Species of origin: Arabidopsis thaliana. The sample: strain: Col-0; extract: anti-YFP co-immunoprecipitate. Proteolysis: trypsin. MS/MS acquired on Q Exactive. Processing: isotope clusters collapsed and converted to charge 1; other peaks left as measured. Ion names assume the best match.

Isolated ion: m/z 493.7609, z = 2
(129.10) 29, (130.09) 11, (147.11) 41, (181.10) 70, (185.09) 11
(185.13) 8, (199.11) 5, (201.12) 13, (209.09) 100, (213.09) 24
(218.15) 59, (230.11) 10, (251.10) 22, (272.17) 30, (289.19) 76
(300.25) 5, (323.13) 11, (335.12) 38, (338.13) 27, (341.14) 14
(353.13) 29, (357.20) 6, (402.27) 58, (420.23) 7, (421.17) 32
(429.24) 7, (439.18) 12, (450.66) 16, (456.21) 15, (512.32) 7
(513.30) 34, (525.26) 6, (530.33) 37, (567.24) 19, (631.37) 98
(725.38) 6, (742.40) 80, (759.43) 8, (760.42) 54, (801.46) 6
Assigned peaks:
147.11 y1
218.15 y2
289.19 y3
402.27 y4
530.33 y5
631.37 y6
760.42 y7
429.24 y8^2+
129.10 y1-H2O
130.09 y1-NH3
201.12 y2-NH3
513.30 y5-NH3
742.40 y7-H2O
420.23 y8-H2O^2+
209.09 b2-H2O
338.13 b3-H2O
439.18 b4-H2O
567.24 b5-H2O
199.11 a2
185.13 int(LA)
230.11 int(TQ)
456.21 int(PETQ)
Best candidate: EPETQLAAK, 99%
Modifications: none
Chemical formula: C42H71N11O16
Theoretical neutral mass: 985.5080 Da
Matched intensity: 70%
Backbone bonds with an ion: 8 of 8
Neutral mass: 985.507 Da
Stretches of unproven order: none